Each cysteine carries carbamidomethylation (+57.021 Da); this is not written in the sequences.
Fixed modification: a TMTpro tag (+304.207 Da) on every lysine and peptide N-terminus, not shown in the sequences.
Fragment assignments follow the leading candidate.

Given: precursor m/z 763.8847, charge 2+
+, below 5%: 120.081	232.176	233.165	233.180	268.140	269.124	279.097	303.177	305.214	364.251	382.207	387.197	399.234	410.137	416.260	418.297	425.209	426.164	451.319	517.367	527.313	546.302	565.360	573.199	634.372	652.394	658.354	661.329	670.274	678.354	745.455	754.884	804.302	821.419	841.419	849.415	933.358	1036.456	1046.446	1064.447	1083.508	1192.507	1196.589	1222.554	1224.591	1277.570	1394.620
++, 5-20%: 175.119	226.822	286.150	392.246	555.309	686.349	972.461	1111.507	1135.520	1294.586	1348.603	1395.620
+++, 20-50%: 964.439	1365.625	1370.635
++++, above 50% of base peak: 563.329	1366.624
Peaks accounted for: imm. F at 120.081 | y1 at 175.119 | int. YD at 279.097 | y2-NH3 at 286.150 | y2 at 303.177 | whole tag at 305.214 | a1 at 364.251 | b1 at 392.246 | y3-NH3 at 399.234 | int. MYD at 410.137 | y3 at 416.260 | int. YDF at 426.164 | a2 at 527.313 | y4-NH3 at 546.302 | b2 at 555.309 | y4 at 563.329 | int. YMYD at 573.199 | a3 at 658.354 | y5-NH3 at 661.329 | y5 at 678.354 | b3 at 686.349 | precursor-H2O++ at 754.884 | a4 at 821.419 | y6 at 841.419 | b4 at 849.415 | b5 at 964.439 | y7 at 972.461 | a6 at 1083.508 | b6 at 1111.507 | y8 at 1135.520 | a7 at 1196.589 | b7 at 1224.591
Candidates:
1. SYMYDFIQR	very strong, 99%
Molecular formula: C64[13C]7H104N14[15N]2O19S; Theoretical neutral mass: 1525.7560 Da; Intensity explained: 48%; Cleavages seen: 8 of 8; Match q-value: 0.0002; Precursor neutral mass: 1525.755 Da; Order taken from the database: none

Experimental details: Enzyme used for proteolysis: trypsin. The peptides were measured on Orbitrap Fusion Lumos.